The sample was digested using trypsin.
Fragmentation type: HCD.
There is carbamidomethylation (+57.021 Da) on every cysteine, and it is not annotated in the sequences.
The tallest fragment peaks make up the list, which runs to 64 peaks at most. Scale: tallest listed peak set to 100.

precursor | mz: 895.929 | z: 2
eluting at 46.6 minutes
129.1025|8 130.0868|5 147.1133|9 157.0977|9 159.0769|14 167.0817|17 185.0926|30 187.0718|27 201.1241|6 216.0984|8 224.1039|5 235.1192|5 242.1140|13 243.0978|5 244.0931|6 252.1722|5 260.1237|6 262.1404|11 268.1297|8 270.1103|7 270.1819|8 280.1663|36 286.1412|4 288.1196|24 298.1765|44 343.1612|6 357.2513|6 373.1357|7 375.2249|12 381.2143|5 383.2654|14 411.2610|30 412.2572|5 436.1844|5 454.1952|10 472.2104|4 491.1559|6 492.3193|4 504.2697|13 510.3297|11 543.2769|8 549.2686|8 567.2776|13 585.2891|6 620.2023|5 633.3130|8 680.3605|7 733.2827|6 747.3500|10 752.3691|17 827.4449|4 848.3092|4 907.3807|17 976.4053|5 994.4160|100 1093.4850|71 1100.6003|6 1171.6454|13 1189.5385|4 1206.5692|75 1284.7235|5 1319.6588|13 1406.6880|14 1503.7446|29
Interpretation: DATPSILVSCNEELDK (0.99)
Peak annotations:
y1 +K: 147.11
y2 +D: 262.14
y3 +L: 375.22
y4 +E: 504.27
y5 +E: 633.31
y6 +N: 747.35
y7 +C: 907.38
y8 +S: 994.42
y9 +V: 1093.49
y10 +L: 1206.57
y11 +I: 1319.66
y12 +S: 1406.69
y13 +P: 1503.74
y13²⁺: 752.37
b2 +DA: 187.07
b3 +T: 288.12
b6 +PSI: 585.29
y1-H2O: 129.10
y1-NH3: 130.09
y8-H2O: 976.41
y10-NH3: 1189.54
b3-H2O: 270.11
b5-H2O: 454.20
b6-H2O: 567.28
b7-H2O: 680.36
a2: 159.08
a3: 260.12
internal-PS-CO: 157.10
internal-PS-H2O: 167.08
internal-PS: 185.09
internal-SI: 201.12
internal-NE-CO: 216.10
internal-NE: 244.09
internal-TPS-H2O: 268.13
internal-PSI-H2O: 280.17
internal-TPS: 286.14
internal-PSI: 298.18
internal-NEE: 373.14
internal-PSIL: 411.26
internal-SCNE: 491.16
internal-PSILV: 510.33